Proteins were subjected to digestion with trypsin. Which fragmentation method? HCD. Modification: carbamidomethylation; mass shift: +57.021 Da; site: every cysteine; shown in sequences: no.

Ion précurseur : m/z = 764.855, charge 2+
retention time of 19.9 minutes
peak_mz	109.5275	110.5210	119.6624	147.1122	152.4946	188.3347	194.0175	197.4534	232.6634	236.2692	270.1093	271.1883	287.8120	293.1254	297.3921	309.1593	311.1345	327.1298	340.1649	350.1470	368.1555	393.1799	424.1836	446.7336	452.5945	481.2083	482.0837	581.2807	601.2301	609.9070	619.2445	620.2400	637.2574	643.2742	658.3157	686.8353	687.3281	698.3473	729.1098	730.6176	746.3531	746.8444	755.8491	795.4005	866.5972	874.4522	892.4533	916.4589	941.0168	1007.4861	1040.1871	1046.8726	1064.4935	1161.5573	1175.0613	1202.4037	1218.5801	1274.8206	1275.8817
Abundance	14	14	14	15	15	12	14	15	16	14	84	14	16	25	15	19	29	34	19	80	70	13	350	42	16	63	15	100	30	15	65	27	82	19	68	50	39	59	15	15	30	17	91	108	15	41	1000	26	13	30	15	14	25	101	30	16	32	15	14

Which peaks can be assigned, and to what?
147.1122,y1 +K
698.3473,y6
795.4005,y7 +P
892.4533,y8 +P
446.7336,y8++
1007.4861,y9 +D
1064.4935,y10 +G
1161.5573,y11 +P
581.2807,y11++
1218.5801,y12 +G
658.3157,y13++ +P
686.8353,y14++ +G
311.1345,b4
368.1555,b5 +G
637.2574,b8 +PGD
874.4522,y8-H2O
293.1254,b4-H2O
350.1470,b5-H2O
619.2445,b8-H2O
755.8491,precursor-H2O++
270.1093,internal-PGD
327.1298,internal-GPGD
424.1836,internal-PGPGD

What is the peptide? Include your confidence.
(+42.01)-GGGPGPGDPPPSETHK - very strong, 99%

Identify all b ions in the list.
b4, b5 and b8.